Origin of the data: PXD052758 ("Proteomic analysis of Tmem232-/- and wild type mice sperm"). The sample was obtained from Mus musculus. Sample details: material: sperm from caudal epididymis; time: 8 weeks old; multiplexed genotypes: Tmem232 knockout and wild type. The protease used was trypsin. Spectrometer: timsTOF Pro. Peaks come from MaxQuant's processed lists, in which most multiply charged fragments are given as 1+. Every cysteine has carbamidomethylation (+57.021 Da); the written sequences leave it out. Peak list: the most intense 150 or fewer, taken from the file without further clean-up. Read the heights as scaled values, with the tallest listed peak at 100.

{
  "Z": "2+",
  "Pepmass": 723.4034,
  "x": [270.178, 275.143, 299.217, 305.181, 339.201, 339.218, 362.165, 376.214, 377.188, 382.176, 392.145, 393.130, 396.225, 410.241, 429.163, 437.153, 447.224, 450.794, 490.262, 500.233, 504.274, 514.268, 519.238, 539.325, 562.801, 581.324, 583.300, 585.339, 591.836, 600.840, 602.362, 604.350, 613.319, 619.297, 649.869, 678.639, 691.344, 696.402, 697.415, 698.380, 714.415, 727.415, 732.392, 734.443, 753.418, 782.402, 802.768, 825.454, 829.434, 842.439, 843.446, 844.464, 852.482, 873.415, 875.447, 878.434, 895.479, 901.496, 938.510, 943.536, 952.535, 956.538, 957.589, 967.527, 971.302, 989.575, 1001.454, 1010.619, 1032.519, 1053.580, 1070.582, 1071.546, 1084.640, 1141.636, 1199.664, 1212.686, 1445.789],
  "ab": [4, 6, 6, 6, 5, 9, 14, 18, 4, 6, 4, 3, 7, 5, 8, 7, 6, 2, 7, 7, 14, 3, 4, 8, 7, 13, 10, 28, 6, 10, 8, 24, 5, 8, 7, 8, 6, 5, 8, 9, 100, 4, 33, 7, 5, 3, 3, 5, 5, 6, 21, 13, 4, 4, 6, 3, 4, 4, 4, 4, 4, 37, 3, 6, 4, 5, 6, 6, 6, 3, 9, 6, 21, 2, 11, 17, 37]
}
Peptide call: FVDKLEPIGAAASK
Chance of being right: 99%
Modified residues: none; Precursor mass error: -0.2 ppm; Explained intensity: 57%; Source protein: Dynein axonemal heavy chain 3 (Dnah3, Q8BW94); Protein positions: 954-967; Precursor neutral mass: 1444.792 Da; Residues the ladder does not order: G9-A10, S13-K14
Peak annotations: y_3 (305.181); y_4 (376.214); y_6 (504.274); y_8 (714.415); y_9 (843.446); y_10 (956.538); y_11 (1084.640); y_12 (1199.664); y_13^2 (649.869); b_3 (362.165); b_4 (490.262); b_6 (732.392); b_7 (829.434); b_10 (1070.582); b_11 (1141.636); b_12 (1212.686); y_8-18 (696.402); y_9-18 (825.454); y_10-18 (938.510); b_5-18 (585.339); b_10-17 (1053.580); b_11-17^2 (562.801); parent (1445.789); internal PIGA (339.201); internal PIGAA (410.241)